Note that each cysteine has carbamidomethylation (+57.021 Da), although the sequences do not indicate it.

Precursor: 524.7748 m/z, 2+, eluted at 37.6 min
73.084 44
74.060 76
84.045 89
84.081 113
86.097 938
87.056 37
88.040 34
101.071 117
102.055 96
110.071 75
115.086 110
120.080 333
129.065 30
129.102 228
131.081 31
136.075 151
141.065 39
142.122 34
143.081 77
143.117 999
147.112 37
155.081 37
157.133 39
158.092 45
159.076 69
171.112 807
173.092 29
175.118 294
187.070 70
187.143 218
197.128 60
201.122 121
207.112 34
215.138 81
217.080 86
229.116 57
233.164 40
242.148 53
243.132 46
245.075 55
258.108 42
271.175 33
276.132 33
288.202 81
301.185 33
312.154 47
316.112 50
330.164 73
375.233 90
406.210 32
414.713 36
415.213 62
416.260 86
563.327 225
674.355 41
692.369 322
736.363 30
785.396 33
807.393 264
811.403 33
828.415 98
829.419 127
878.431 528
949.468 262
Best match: VAADEFQLR, confident
Formula: C46H73N13O15; Mass error: +0.1 ppm; Backbone bonds with an ion: 8 of 8; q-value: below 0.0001; Source protein: Carbamoyl-phosphate synthase (glutamine-hydrolyzing) (PTTT1_LOCUS19455, A0A8J9TBH4); Protein positions: 1024-1032; Stretches of unproven order: none
Fragment annotation:
73.084 44 ?
74.060 76 ?
84.045 89 imm E-H2O
84.081 113 ?
86.097 938 imm L/I
87.056 37 ?
88.040 34 imm D
101.071 117 imm Q
102.055 96 imm E
110.071 75 ?
115.086 110 internal-AA-CO
120.080 333 imm F
129.065 30 ?
129.102 228 ?
131.081 31 ?
136.075 151 ?
141.065 39 ?
142.122 34 ?
143.081 77 internal-AA
143.117 999 a2
147.112 37 ?
155.081 37 ?
157.133 39 ?
158.092 45 y1-NH3
159.076 69 internal-AD-CO
171.112 807 b2
173.092 29 ?
175.118 294 y1
187.070 70 internal-AD
187.143 218 ?
197.128 60 ?
201.122 121 ?
207.112 34 ?
215.138 81 ?
217.080 86 internal-DE-CO
229.116 57 ?
233.164 40 ?
242.148 53 b3
243.132 46 ?
245.075 55 internal-DE
258.108 42 internal-AAD
271.175 33 y2-NH3
276.132 33 internal-FQ
288.202 81 y2
301.185 33 ?
312.154 47 ?
316.112 50 internal-ADE
330.164 73 ?
375.233 90 ?
406.210 32 ?
414.713 36 ?
415.213 62 ?
416.260 86 y3
563.327 225 y4
674.355 41 y5-H2O
692.369 322 y5
736.363 30 ?
785.396 33 ?
807.393 264 y6
811.403 33 ?
828.415 98 ?
829.419 127 ?
878.431 528 y7
949.468 262 y8

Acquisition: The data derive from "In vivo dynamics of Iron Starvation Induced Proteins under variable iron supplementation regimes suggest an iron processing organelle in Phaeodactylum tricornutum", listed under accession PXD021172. The sample derives from Phaeodactylum tricornutum. The proteins were cleaved with trypsin. Run on Q Exactive Plus.